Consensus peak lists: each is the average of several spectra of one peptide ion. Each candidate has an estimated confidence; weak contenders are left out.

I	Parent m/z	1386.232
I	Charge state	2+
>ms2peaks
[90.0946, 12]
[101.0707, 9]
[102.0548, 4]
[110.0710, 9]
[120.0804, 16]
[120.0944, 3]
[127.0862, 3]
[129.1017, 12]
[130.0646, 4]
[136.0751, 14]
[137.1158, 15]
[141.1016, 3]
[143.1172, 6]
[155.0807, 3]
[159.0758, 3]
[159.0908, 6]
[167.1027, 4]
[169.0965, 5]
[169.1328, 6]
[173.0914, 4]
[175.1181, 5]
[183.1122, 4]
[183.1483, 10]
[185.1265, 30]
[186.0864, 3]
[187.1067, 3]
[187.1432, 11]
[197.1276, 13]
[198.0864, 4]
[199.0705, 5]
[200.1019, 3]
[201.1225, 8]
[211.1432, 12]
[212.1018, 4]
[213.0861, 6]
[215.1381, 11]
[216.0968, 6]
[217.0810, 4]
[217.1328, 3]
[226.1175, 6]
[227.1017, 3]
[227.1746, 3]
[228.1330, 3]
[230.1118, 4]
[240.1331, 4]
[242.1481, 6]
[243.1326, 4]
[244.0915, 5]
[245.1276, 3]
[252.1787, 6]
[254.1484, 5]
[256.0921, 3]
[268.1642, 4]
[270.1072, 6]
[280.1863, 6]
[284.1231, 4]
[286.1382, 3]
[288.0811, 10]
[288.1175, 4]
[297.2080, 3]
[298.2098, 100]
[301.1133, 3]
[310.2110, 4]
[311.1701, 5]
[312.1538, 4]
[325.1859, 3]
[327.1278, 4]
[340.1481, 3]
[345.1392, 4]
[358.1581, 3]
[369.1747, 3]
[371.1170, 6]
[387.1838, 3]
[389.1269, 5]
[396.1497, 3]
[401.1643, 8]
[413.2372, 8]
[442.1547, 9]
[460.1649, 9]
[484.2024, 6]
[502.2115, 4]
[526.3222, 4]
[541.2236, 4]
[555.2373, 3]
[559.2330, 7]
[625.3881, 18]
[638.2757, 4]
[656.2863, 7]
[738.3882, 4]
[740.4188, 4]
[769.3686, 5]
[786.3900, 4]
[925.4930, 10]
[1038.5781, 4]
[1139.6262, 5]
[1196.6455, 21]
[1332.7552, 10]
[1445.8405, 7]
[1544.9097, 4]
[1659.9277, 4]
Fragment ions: y(1) (175.1181), b(2) (215.1381), b(2)-H2O (197.1276), b(3)-H2O (310.2110), b(8)-H2O (769.3686), a(2) (187.1432), imm(E) (102.0548)
Call: LTLN(deam)GDTAVELDVLK(deam)GTLGQ(deam)DVIDIR, 50% or LTLN(deam)GDTAVELDVLK(deam)GTLGQDVIDIR(cit), 5% or LTLNGDTAVELDVLK(deam)GTLGQ(deam)DVIDIR(cit), 5%
The site of the modification is ambiguous.

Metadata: The sample is from Escherichia coli. Fragmentation | HCD.